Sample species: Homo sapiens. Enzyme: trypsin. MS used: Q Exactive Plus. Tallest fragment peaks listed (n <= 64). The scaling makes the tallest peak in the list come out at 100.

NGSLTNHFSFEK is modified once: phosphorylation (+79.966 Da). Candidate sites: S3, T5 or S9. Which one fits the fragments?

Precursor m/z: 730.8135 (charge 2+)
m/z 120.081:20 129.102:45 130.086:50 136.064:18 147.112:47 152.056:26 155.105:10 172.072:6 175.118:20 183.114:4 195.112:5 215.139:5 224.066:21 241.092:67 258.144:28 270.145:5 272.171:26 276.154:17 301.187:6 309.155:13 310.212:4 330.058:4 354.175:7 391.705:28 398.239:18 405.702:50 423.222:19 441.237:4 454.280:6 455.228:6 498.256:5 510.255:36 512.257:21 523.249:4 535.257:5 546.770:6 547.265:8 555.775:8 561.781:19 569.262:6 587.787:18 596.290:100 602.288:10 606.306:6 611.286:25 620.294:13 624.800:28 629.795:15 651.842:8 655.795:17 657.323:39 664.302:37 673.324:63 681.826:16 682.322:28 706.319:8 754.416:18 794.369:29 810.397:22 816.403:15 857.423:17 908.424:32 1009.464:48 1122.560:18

Site: S3. Peptide: NGS[Phospho]LTNHFSFEK. Agreement with y9^2 at 561.781, y8 at 1009.464 and y9 at 1122.560 is found for S3 but not for T5. The fragment evidence, y4 at 510.255, y5 at 657.323 and y8 at 1009.464, agrees with S3 but not with S9.

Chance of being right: 0.99
Peaks accounted for: 147.112 = y1; 276.154 = y2; 423.222 = y3; 510.255 = y4; 657.323 = y5; 908.424 = y7; 1009.464 = y8; 1122.560 = y9; 561.781 = y9^2; 172.072 = b2; 129.102 = y1-18; 130.086 = y1-17; 258.144 = y2-18; 596.290 = y10-98^2; 624.800 = y11-98^2; 241.092 = b3-98; 354.175 = b4-98; 455.228 = b5-98; 569.262 = b6-98; 706.319 = b7-98; 681.826 = prec-98^2; 215.139 = internal LT; 120.081 = imm. F